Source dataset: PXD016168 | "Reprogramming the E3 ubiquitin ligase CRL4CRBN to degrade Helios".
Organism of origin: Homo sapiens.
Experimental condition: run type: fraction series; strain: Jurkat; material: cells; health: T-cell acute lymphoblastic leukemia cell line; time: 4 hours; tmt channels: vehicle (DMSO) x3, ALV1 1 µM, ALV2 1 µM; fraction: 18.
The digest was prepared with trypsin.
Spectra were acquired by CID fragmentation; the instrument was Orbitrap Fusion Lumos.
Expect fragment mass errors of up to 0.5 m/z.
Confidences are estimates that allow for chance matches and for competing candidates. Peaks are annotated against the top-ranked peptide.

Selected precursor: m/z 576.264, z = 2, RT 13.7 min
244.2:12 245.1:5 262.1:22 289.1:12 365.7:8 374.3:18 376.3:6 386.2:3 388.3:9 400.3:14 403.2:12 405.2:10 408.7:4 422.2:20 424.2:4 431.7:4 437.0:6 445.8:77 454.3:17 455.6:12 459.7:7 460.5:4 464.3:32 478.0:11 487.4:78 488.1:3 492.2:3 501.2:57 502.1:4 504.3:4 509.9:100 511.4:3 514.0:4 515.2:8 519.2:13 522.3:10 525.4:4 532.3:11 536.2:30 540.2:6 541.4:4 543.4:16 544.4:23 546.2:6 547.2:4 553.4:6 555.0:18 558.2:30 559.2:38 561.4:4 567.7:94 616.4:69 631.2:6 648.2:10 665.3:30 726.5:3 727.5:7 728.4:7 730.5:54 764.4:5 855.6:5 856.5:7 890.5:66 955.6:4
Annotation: {"244.2": "y2-H2O", "262.1": "y2", "289.1": "a1", "388.3": "b2", "405.2": "y3-NH3", "422.2": "y3", "487.4": "b3", "519.2": "y4-NH3", "536.2": "y4", "567.7": "precursor-H2O²⁺", "616.4": "b4", "648.2": "y5-NH3", "665.3": "y5", "730.5": "b5", "764.4": "y6", "890.5": "b6"}
Best candidate: [TMT6plex]-SAVENC[Carbamidomethyl]QD
ID confidence: high, 99%
Formula: C42[13C]4H75N12[15N]O19S; Calculated mass: 1150.5127 Da; Matched intensity: 45%; Bonds covered: 5 of 7; Protein: 6-phosphogluconate dehydrogenase, decarboxylating (PGD, P52209); Precursor neutral mass: 1150.513 Da; Residues the ladder does not order: S1-A2, Q7-D8